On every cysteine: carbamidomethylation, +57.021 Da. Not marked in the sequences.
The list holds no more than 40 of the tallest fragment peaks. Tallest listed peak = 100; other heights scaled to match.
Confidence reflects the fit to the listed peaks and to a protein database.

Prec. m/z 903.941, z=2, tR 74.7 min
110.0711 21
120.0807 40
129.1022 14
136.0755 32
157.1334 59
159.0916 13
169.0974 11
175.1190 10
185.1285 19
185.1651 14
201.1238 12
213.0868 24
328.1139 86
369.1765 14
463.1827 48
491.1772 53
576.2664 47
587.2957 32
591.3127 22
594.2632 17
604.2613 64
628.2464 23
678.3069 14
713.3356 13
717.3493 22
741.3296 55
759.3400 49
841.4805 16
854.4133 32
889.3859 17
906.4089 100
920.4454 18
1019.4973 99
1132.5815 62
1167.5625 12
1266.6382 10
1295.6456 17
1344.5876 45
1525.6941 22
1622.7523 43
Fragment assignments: y5 = 587.2957; y7 +GD = 759.3400; y8 +F = 906.4089; y9 +I = 1019.4973; y10 +L = 1132.5815; y11 +Y = 1295.6456; y13 +DD = 1525.6941; y14 +P = 1622.7523; b2 +AI = 185.1285; y7-18 = 741.3296; y8-17 = 889.3859; a2 = 157.1334; int. PD = 213.0868; int. PDD = 328.1139; int. PDDY = 491.1772; int. PDDYL = 604.2613; int. PDDYLI = 717.3493; imm(H) = 110.0711; imm(F) = 120.0807; imm(Y) = 136.0755
Top candidate: AIPDDYLIFGDHGNLF
Certainty: 99%
Alternatives: -
Modified residues: none
Calculated mass: 1805.8625 Da
Explained intensity: 69%
Bonds covered: 8 of 15
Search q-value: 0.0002
Neutral mass: 1805.867 Da
Termini: one end was not made by the enzyme

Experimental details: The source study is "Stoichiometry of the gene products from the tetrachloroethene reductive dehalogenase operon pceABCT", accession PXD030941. The proteins were cleaved with trypsin. For these measurements the instrument was Orbitrap Exploris 480.